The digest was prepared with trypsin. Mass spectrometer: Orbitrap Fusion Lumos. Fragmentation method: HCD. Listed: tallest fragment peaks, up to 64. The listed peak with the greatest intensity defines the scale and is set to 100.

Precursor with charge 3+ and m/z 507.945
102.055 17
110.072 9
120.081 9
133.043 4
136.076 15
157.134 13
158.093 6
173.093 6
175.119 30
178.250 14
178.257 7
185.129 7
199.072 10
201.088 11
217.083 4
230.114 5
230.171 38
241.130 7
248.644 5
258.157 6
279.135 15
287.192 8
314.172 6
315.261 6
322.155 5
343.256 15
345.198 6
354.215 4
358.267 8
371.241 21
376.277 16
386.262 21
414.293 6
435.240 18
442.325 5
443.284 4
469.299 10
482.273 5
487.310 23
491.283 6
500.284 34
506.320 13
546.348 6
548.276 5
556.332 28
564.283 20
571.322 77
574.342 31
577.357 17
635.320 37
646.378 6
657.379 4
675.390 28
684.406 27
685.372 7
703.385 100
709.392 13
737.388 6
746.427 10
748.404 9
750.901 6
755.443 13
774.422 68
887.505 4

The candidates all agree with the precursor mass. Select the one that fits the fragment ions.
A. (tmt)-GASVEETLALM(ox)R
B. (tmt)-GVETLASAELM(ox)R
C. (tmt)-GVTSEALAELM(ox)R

C
Matched ions (b and y): 4 for A, 8 for B and 13 for C.

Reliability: confident
Matched peaks:
703.385: b5
571.322: y5-CH4SO
774.422: b6
230.171: cleaved tag
635.320: y5
500.284: y4-CH4SO
574.342: b4
175.119: y1
675.390: a5
556.332: b4-H2O
684.406: y6-CH4SO
487.310: b3
371.241: y3-CH4SO
386.262: b2
564.283: y4
435.240: y3
102.055: imm. E
755.443: y7-CH4SO
157.134: internal-AL-CO
201.088: internal-EA
746.427: a6
199.072: internal-SE-H2O
469.299: b3-H2O
748.404: y6
287.192: b1
358.267: a2
185.129: internal-AL
685.372: b5-H2O
314.172: internal-EAL
258.157: y2-CH4SO
158.093: y1-NH3
173.093: internal-EA-CO
546.348: a4
322.155: y2
217.083: internal-SE
887.505: b7